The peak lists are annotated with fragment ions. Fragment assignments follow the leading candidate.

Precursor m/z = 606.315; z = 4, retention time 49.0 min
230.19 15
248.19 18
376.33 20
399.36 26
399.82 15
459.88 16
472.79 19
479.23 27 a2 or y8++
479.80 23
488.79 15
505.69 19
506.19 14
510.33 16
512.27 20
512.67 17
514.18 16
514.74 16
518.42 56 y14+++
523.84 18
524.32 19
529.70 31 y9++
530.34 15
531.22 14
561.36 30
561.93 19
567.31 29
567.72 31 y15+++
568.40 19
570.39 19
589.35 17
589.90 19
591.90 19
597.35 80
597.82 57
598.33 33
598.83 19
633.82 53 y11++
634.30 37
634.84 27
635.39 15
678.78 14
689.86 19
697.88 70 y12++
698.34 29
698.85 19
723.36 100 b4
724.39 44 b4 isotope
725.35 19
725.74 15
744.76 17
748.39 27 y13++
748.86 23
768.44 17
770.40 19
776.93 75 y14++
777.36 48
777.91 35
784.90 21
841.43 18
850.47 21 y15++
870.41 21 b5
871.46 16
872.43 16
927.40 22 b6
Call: [+229.1629]-NYSEFGTQAHTGQLQSIRR
P(correct): 0.99
Modified residues: a TMT 6/10/11-plex tag on the N-terminus; Elemental formula: C101[13C]4H165N32[15N]O33; Monoisotopic mass: 2421.2352 Da; Bonds covered: 6 of 18; Protein's organism: Bos taurus; Observed mass: 2421.231 Da

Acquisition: The study's record names Homo sapiens and Bos taurus. Experimental condition: material: eye lens; extract: tryptic peptides, high-pH reversed-phase fraction; fraction: 4. The digesting enzyme was trypsin. Acquisition: CID on Orbitrap Fusion Lumos. Fragment masses are of low resolution, good to about 0.5 m/z.